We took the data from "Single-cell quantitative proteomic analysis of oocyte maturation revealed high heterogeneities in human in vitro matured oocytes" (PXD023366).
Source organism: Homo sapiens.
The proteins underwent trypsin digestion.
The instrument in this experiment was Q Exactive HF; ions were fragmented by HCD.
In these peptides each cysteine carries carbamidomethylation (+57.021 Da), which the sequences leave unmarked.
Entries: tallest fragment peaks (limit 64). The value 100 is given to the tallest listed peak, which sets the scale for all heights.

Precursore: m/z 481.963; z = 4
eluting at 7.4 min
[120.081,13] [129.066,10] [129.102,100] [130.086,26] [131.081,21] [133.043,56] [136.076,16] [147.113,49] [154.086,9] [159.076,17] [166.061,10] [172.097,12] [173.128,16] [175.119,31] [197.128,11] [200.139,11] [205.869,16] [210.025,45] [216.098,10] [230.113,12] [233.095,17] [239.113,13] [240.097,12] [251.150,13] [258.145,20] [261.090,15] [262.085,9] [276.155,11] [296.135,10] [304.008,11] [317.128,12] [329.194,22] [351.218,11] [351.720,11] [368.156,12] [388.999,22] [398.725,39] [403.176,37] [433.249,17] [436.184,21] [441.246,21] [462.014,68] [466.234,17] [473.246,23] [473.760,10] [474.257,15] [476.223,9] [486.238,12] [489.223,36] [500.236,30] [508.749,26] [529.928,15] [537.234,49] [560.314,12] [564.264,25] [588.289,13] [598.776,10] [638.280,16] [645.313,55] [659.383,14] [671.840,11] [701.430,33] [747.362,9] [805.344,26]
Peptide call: GTHTGERPYQCTTCEK [firm, 99%]
Mods: only the fixed ones
Theoretical neutral mass: 1923.8203 Da
Matched intensity: 34%
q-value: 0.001
From protein: Zinc finger protein 840 (ZNF840P, A6NDX5)
Taxon: Homo sapiens
Observed mass: 1923.823 Da
Peak identities: y(1)-18 at 129.10 | y(1)-17 at 130.09 | a(2) at 131.08 | immonium C(cam) at 133.04 | immonium Y at 136.08 | y(1) at 147.11 | b(2) at 159.08 | y(2)-18 at 258.15 | y(2) at 276.16 | b(3) at 296.14 | y(3) at 436.18 | b(9)^2 at 500.24 | y(4) at 537.23 | b(10)^2 at 564.26 | y(5) at 638.28